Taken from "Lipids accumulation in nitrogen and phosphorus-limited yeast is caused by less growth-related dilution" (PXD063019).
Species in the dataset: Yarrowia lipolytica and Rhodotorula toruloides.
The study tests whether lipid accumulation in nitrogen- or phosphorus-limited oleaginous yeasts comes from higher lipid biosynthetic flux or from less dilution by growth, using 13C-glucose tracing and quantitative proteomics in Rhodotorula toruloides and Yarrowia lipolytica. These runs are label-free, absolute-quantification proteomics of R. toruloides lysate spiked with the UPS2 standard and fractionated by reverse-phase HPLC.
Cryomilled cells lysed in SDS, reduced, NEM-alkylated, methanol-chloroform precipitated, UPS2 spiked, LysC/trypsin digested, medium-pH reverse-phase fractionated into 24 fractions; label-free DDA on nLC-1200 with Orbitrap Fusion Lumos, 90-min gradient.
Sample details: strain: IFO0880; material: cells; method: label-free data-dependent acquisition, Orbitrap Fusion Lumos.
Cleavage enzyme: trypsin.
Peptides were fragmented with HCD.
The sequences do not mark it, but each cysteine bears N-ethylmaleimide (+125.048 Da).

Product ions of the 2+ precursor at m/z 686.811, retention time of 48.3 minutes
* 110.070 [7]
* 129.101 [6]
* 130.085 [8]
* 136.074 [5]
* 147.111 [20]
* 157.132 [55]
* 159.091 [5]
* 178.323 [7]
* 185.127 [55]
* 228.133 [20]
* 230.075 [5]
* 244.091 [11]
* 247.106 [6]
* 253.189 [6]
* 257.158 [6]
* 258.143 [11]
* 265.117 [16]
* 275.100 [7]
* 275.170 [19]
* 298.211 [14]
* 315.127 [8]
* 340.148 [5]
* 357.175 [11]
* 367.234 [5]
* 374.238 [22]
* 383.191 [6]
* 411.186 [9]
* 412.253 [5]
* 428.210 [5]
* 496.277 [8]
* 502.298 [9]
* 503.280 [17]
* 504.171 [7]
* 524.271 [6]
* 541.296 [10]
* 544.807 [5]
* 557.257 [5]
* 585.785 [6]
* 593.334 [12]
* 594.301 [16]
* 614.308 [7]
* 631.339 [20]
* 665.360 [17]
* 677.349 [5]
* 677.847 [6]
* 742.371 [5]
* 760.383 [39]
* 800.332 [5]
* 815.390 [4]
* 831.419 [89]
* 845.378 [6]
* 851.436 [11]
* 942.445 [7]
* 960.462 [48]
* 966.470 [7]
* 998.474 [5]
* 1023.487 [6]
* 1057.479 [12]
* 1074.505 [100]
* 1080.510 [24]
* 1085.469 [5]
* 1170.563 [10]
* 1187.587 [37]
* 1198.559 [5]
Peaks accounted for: {"y10": 1080.510, "y4": 374.238, "y1": 147.111, "y6": 665.360, "a2": 265.117, "y7": 851.436, "y5": 502.298, "y1-17": 130.085, "b2-18": 275.100, "y8": 966.470, "b5-18": 504.171, "y1-18": 129.101, "y9": 1023.487, "imm W": 159.091, "imm Y": 136.074}
Best candidate: EYGGDWYQGAVK (confident, 99%)
Formula: C63H85N15O20
Monoisotopic mass: 1371.6095 Da
Explained intensity: 18%
Bonds covered: 8 of 11
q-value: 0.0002
Protein match: BY PROTMAP: gi|647400225|emb|CDR45511.1| RHTO0S11e01200g1_1 [Rhodosporidium toruloides] (FGENESH: predicted gene_3.43, A0A0K3CEV8)
Species: Rhodotorula toruloides
Observed mass: 1371.607 Da
Cleavage: one end was not made by the enzyme
Order not shown by the fragments: E1-Y2, G9-V11